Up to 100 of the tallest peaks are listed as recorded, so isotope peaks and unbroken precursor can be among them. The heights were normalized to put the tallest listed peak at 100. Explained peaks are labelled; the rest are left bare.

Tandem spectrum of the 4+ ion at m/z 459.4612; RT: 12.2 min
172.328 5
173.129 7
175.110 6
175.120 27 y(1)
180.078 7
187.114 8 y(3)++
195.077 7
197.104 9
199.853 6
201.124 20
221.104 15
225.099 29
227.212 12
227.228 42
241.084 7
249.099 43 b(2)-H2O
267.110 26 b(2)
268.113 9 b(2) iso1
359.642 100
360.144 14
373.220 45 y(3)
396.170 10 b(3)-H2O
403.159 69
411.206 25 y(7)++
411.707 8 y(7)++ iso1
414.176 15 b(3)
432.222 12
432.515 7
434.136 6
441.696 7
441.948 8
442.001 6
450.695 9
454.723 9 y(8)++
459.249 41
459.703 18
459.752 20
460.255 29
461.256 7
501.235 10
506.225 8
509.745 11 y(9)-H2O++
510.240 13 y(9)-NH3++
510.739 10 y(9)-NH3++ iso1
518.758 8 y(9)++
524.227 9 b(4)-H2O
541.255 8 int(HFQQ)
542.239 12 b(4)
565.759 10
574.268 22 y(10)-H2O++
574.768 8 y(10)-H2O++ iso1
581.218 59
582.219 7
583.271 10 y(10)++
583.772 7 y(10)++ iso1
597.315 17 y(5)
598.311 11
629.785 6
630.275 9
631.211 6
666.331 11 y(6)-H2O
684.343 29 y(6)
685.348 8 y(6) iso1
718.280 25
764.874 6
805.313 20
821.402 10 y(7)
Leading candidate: EHFQQEQSHSHSPTR, 0.99
Formula: C76H111N27O27; Calculated monoisotopic mass: 1833.8143 Da; Precursor mass error: +0.8 ppm; Share of listed intensity explained: 37%; Bond coverage: 11 of 14; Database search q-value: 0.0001; From protein: Cytoskeleton-associated protein 5 isoform X1 (ckap5, A0AC58IV72); Position in protein: 2004-2018; Precursor neutral mass: 1833.816 Da

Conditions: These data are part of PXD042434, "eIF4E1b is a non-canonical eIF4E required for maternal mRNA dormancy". The sample is from Danio rerio. Protein digestion was performed with trypsin. Fragmentation mode: HCD.